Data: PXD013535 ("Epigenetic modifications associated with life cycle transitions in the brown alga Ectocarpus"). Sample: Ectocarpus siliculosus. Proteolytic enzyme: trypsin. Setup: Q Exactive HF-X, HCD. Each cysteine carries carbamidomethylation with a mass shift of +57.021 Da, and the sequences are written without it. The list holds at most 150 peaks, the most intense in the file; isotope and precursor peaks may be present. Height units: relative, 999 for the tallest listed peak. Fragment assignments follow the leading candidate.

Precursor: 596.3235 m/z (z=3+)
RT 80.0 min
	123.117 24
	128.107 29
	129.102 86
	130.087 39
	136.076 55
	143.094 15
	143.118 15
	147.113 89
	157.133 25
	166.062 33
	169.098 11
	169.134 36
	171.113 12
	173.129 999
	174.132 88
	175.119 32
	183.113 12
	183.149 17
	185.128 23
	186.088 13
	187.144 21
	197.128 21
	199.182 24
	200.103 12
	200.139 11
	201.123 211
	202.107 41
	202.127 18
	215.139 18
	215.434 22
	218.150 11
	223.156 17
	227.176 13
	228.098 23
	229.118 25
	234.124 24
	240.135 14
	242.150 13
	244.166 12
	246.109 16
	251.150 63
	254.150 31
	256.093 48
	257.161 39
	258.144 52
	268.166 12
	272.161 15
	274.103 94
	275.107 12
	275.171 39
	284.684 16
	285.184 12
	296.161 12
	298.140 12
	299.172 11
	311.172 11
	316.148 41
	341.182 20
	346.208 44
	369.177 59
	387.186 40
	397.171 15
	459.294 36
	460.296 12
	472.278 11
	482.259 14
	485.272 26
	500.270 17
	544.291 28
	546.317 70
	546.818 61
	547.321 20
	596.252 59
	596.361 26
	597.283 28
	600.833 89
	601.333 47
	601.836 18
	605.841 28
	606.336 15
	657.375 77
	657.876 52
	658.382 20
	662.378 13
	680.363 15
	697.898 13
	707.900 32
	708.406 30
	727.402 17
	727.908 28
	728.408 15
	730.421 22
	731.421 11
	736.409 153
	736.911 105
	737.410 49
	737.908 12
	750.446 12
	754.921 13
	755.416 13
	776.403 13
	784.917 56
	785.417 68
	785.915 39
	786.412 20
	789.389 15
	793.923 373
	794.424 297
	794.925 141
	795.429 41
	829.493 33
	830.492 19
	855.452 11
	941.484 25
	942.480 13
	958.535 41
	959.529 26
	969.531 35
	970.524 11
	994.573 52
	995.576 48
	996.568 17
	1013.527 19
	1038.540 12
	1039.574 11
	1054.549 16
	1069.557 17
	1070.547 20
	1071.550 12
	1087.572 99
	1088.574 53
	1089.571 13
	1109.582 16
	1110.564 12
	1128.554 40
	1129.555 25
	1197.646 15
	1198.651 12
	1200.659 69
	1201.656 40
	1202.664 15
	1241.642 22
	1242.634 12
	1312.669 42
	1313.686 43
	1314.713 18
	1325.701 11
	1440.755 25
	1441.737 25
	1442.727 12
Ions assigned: y1-H2O+ = 129.102, y1-NH3+ = 130.087, y1+ = 147.113, internal IA-CO = 157.133, a2+ = 173.129, a2+ isotope = 174.132, b2-H2O+ = 183.113, internal IA = 185.128, internal TL-CO = 187.144, internal TL-H2O = 197.128, internal LL-CO = 199.182, internal AQ = 200.103, b2+ = 201.123, b2+ isotope = 202.127, internal TL = 215.139, internal LL = 227.176, internal LD = 229.118, internal GTL-H2O = 254.150, internal DGT-H2O = 256.093, y2-H2O+ = 257.161, y2-NH3+ = 258.144, internal GTL = 272.161, internal DGT = 274.103, internal DGT isotope = 275.107, y2+ = 275.171, b3-H2O+ = 298.140, b3+ = 316.148, y3+ = 346.208, internal LDGT = 387.186, y4+ = 459.294, y4+ isotope = 460.296, y9++ = 544.291, y10++ = 600.833, y10++ isotope = 601.333, y10++ 2nd isotope = 601.836, y11++ = 657.375, y11++ isotope = 657.876, y11++ 2nd isotope = 658.382, y12++ = 707.900, y12++ isotope = 708.406, y13-H2O++ = 727.402, y13-H2O++ isotope = 727.908, y13-H2O++ 2nd isotope = 728.408, y6+ = 730.421, y6+ isotope = 731.421, y13++ = 736.409, y13++ isotope = 736.911, y13++ 2nd isotope = 737.410, y13++ 3rd isotope = 737.908, y14-H2O++ = 784.917, y14-NH3++ = 785.417, y14-NH3++ isotope = 785.915, y14-NH3++ 2nd isotope = 786.412, y14++ = 793.923, y14++ isotope = 794.424, y14++ 2nd isotope = 794.925, y14++ 3rd isotope = 795.429, y7+ = 829.493, y7+ isotope = 830.492, y8+ = 958.535, y9-H2O+ = 1069.557, y9-NH3+ = 1070.547, y9-NH3+ isotope = 1071.550, y9+ = 1087.572, y9+ isotope = 1088.574, y9+ 2nd isotope = 1089.571, y10+ = 1200.659, y10+ isotope = 1201.656, y10+ 2nd isotope = 1202.664
First choice: SLDGTLLEEVRDIAQK, probability 99%
Formula: C76H131N21O28
Mass error: +0.8 ppm
Explained intensity: 71%
Bonds covered: 13 of 15
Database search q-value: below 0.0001
Organism: Ectocarpus siliculosus
Observed mass: 1785.949 Da
Stretches of unproven order: S1-L2, R11-D12